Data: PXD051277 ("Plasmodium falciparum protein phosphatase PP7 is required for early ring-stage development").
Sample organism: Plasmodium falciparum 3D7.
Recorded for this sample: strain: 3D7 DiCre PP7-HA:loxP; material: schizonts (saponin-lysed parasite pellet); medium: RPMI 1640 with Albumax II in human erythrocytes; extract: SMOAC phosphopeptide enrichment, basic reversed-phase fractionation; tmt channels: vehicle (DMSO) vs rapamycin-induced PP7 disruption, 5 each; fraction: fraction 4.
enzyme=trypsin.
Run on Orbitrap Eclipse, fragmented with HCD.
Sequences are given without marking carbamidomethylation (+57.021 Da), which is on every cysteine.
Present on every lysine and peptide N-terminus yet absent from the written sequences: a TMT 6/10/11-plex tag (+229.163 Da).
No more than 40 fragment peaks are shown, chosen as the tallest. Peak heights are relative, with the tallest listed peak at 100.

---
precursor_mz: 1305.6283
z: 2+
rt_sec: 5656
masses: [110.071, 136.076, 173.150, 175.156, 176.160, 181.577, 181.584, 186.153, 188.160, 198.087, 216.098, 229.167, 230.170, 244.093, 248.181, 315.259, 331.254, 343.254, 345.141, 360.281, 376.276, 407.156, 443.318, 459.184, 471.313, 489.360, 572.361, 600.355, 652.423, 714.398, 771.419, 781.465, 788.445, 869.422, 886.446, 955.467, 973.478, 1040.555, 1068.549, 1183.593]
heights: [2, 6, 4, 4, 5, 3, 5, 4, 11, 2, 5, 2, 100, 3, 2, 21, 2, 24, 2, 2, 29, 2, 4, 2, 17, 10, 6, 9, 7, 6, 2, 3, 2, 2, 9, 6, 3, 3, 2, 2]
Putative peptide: IQENGDSINGY[Phospho]NTNEYIK
Match confidence: low
Close rivals: IQENGDSINGYNT[Phospho]NEYIK (low); IQENGDS[Phospho]INGYNTNEYIK (very low)
The fragments leave the site open.
From protein: Inner membrane complex suture component, putative (PF3D7_1341500, A0A5K1K8W3)
Protein positions: 216-233
Organism: Plasmodium falciparum
Peak labels under the best match: tag ion at 230.170, y1 at 376.276, b1 at 343.254, a1 at 315.259, b2 at 471.313, y2 at 489.360, b3 at 600.355, b6 at 886.446, y3 at 652.423, b4 at 714.398, imm Y at 136.076, a3 at 572.361, b7-H2O at 955.467, int(NT) at 216.098, a2 at 443.318, y4 at 781.465, b7 at 973.478, int(EN) at 244.093, b5 at 771.419, int(NEY) at 407.156, int(TNE) at 345.141, b8-H2O at 1068.549, int(NT-H2O) at 198.087, b6-NH3 at 869.422, int(NTNE) at 459.184